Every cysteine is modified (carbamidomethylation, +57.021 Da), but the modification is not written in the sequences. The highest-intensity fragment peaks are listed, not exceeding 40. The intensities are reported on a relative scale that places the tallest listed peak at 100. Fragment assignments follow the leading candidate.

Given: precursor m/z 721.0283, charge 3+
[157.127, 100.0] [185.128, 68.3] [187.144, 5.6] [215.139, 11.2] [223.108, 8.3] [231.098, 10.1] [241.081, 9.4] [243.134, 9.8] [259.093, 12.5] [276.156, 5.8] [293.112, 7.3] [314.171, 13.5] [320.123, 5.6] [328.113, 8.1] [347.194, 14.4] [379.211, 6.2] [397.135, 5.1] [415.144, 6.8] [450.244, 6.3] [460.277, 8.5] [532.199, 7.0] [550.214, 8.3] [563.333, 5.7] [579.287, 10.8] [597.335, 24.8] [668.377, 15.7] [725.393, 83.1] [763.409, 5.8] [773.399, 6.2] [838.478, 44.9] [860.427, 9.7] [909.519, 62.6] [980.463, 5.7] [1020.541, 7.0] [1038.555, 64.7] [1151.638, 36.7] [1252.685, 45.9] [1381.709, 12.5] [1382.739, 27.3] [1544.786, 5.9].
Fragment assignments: y2 +EK 276.156; y3 +A 347.194; y4 +L 460.277; y5 +H 597.335; y6 +A 668.377; y7 +G 725.393; y8 +L 838.478; y9 +A 909.519; y10 +E 1038.555; y11 +L 1151.638; y12 +T 1252.685; y14 +YE 1544.786; b2 +AL 185.128; b3 +E 314.171; y10-H2O 1020.541; y18-NH3++ 980.463; internal TL-CO 187.144; internal TL 215.139; internal ET 231.098; internal EE-H2O 241.081; internal LE 243.134; internal EE 259.093; internal YE 293.112; internal LGAH 379.211
Peptide: ALEESSYETLEALGAHLAEK - 99%
Modified residues: none; Molecular formula: C94H149N23O35; Calculated mass: 2160.0586 Da; Matched intensity: 71%; Backbone bonds with an ion: 14 of 19; Protein: Dihydroneopterin aldolase/epimerase domain-containing protein (SMACR_04808, A0A8S8ZRG6); Measured neutral mass: 2160.063 Da; Stretches of unproven order: A1-L2, E4-S6, Y7-E8, E19-K20

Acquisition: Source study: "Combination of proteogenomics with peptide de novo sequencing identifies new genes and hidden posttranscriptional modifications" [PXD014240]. Taxon: Sordaria macrospora. The sample: strain: R19027 (wild type); genotype: wild type; genome: PRJNA391581; material: mycelium; time: 7 days; medium: BMM liquid medium; method: trypsin digestion, pH 8. Cleavage enzyme: trypsin.